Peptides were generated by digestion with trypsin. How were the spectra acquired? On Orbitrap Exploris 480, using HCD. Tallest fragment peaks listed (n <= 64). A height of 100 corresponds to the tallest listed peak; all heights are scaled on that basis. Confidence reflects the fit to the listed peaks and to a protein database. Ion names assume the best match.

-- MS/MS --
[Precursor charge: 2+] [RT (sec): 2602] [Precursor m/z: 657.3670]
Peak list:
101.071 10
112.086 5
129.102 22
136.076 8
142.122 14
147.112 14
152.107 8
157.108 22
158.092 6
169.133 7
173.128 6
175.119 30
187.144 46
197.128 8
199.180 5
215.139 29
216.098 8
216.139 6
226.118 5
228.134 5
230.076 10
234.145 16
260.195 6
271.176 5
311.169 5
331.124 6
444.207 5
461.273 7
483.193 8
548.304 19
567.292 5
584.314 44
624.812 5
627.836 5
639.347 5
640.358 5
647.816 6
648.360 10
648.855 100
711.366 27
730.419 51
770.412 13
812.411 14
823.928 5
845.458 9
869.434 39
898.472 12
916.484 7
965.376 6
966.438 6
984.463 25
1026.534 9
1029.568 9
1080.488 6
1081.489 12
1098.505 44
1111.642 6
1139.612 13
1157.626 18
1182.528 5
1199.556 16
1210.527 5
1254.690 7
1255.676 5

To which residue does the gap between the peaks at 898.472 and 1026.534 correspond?
Gap 128.062: glutamine (Q), residue mass 128.059.

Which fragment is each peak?
175.12  y1
730.42  y6
916.48  y8
1029.57  y9
1157.63  y10
584.31  b5
770.41  b7
898.47  b8
1026.53  b9
1139.61  b10
157.11  y1-H2O
158.09  y1-NH3
271.18  y2-NH3
567.29  b5-NH3
648.36  precursor-H2O(2+)
648.86  precursor-NH3(2+)
101.07  imm(Q)
112.09  imm(R-NH3)

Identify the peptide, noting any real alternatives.
RQIADSVQQLR
Certainty: 99%
Likely interfering peptide: LTNDGTYSNLSK, charge 2, m/z 656.82; its peaks: y1 147.11, b2 215.14, y2 234.15, b4 444.21, y4 461.27, y5 548.30, y6 711.37, y7 812.41, y8 869.43, y9 984.46, y10 1098.51, y11 1199.56